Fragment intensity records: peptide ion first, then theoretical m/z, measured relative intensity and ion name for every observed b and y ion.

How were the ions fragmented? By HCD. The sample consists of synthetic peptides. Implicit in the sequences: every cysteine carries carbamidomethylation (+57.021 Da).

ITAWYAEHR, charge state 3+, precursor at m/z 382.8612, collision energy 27
(156.593 m/z, 1) y2(2+); (175.119 m/z, 14) y1; (215.139 m/z, 11) b2
(256.632 m/z, 1) y4(2+); (312.178 m/z, 29) y2; (338.164 m/z, 9) y5(2+)
(431.204 m/z, 27) y6(2+); (441.220 m/z, 18) y3; (466.722 m/z, 13) y7(2+)
(512.258 m/z, 64) y4; (517.246 m/z, 10) y8(2+); (675.321 m/z, 100) y5
(861.400 m/z, 28) y6; (932.437 m/z, 2) y7

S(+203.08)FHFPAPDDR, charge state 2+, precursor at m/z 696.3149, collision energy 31
(175.119 m/z, 8) y1; (290.146 m/z, 25) y2; (409.196 m/z, 2) y7(2+)
(477.725 m/z, 28) y8(2+); (502.226 m/z, 5) y4; (551.259 m/z, 2) y9(2+)
(573.263 m/z, 3) y5; (670.315 m/z, 100) y6; (817.384 m/z, 32) y7
(954.443 m/z, 5) y8

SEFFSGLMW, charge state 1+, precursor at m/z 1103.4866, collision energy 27
(205.097 m/z, 43) y1; (217.082 m/z, 41) b2; (336.138 m/z, 79) y2
(364.150 m/z, 97) b3; (511.219 m/z, 21) b4; (593.275 m/z, 41) y5
(655.272 m/z, 51) b6; (740.344 m/z, 74) y6; (768.356 m/z, 100) b7

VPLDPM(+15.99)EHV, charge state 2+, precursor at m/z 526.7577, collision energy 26
(197.128 m/z, 8) b2; (255.145 m/z, 2) y2; (310.213 m/z, 2) b3
(425.239 m/z, 7) b4; (468.218 m/z, 8) b8(2+); (477.223 m/z, 100) y8(2+)
(628.276 m/z, 18) y5; (743.303 m/z, 13) y6; (856.387 m/z, 16) y7
(953.440 m/z, 7) y8

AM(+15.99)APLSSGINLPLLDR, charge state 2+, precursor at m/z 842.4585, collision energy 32
(175.119 m/z, 29) y1; (219.080 m/z, 94) b2; (290.117 m/z, 52) b3
(290.146 m/z, 11) y2; (387.170 m/z, 3) b4; (403.230 m/z, 9) y3
(500.254 m/z, 9) b5; (516.314 m/z, 4) y4; (587.286 m/z, 6) b6
(613.367 m/z, 100) y5; (649.377 m/z, 2) y12(2+); (674.318 m/z, 4) b7
(697.904 m/z, 70) y13(2+); (726.451 m/z, 20) y6; (731.339 m/z, 2) b8
(733.422 m/z, 30) y14(2+); (840.494 m/z, 52) y7; (844.423 m/z, 3) b9
(953.578 m/z, 17) y8; (958.466 m/z, 2) b10; (1010.599 m/z, 56) y9
(1071.550 m/z, 5) b11; (1097.631 m/z, 67) y10; (1184.663 m/z, 92) y11
(1297.747 m/z, 23) y12; (1394.800 m/z, 89) y13; (1465.837 m/z, 25) y14

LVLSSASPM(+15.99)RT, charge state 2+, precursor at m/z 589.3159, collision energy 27
(213.160 m/z, 100) b2; (276.167 m/z, 2) y2; (326.244 m/z, 23) b3
(383.182 m/z, 3) y7(2+); (413.276 m/z, 10) b4; (423.202 m/z, 1) y3
(426.698 m/z, 3) y8(2+); (483.240 m/z, 35) y9(2+); (500.308 m/z, 2) b5
(520.255 m/z, 33) y4; (529.787 m/z, 2) b10(2+); (532.774 m/z, 3) y10(2+)
(607.287 m/z, 41) y5; (658.377 m/z, 2) b7; (678.324 m/z, 32) y6
(765.356 m/z, 45) y7; (852.388 m/z, 85) y8; (965.472 m/z, 90) y9
(1064.541 m/z, 3) y10

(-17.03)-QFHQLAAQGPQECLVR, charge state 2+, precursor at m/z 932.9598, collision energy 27
(175.119 m/z, 18) y1; (274.187 m/z, 7) y2; (387.271 m/z, 5) y3
(396.167 m/z, 46) b3; (524.225 m/z, 100) b4; (547.302 m/z, 10) y4
(637.309 m/z, 79) b5; (676.345 m/z, 6) y5; (708.346 m/z, 72) b6
(735.380 m/z, 2) y13(2+); (779.383 m/z, 41) b7; (803.910 m/z, 19) y14(2+)
(804.403 m/z, 16) y6; (901.456 m/z, 28) y7; (907.442 m/z, 37) b8
(958.477 m/z, 89) y8; (964.464 m/z, 13) b9; (1086.536 m/z, 47) y9
(1157.573 m/z, 66) y10; (1228.610 m/z, 76) y11; (1318.617 m/z, 2) b12
(1341.694 m/z, 40) y12; (1469.753 m/z, 14) y13; (1690.801 m/z, 3) b15

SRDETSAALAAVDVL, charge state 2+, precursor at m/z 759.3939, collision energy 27
(132.102 m/z, 2) y1; (231.170 m/z, 15) y2; (346.197 m/z, 4) y3
(409.686 m/z, 11) b8(2+); (445.266 m/z, 3) y4; (466.228 m/z, 42) b9(2+)
(488.210 m/z, 1) b4; (501.746 m/z, 100) b10(2+); (516.303 m/z, 3) y5
(537.265 m/z, 77) b11(2+); (586.799 m/z, 21) b12(2+); (589.258 m/z, 3) b5
(644.312 m/z, 16) b13(2+); (676.290 m/z, 2) b6; (693.847 m/z, 2) b14(2+)
(747.327 m/z, 7) b7; (818.364 m/z, 22) b8; (931.448 m/z, 29) b9
(1002.485 m/z, 28) b10; (1073.522 m/z, 30) b11; (1172.591 m/z, 12) b12
(1287.618 m/z, 29) b13; (1386.686 m/z, 1) b14

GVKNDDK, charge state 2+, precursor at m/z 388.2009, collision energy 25
(147.113 m/z, 53) y1; (157.097 m/z, 24) b2; (257.635 m/z, 2) b5(2+)
(262.140 m/z, 90) y2; (310.156 m/z, 49) y5(2+); (359.690 m/z, 16) y6(2+)
(377.167 m/z, 5) y3; (491.210 m/z, 52) y4; (514.262 m/z, 60) b5
(619.305 m/z, 100) y5; (629.289 m/z, 20) b6

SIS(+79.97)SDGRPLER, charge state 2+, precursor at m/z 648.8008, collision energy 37
(175.119 m/z, 55) y1; (201.123 m/z, 6) b2; (364.214 m/z, 100) y6(2+)
(421.728 m/z, 3) y7(2+); (465.244 m/z, 12) y8(2+); (514.298 m/z, 48) y4

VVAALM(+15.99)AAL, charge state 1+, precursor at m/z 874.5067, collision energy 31
(199.144 m/z, 29) b2; (270.181 m/z, 70) b3; (341.218 m/z, 100) b4
(421.212 m/z, 29) y4; (454.302 m/z, 54) b5; (534.296 m/z, 9) y5
(601.338 m/z, 53) b6; (672.375 m/z, 39) b7; (676.370 m/z, 6) y7
(743.412 m/z, 8) b8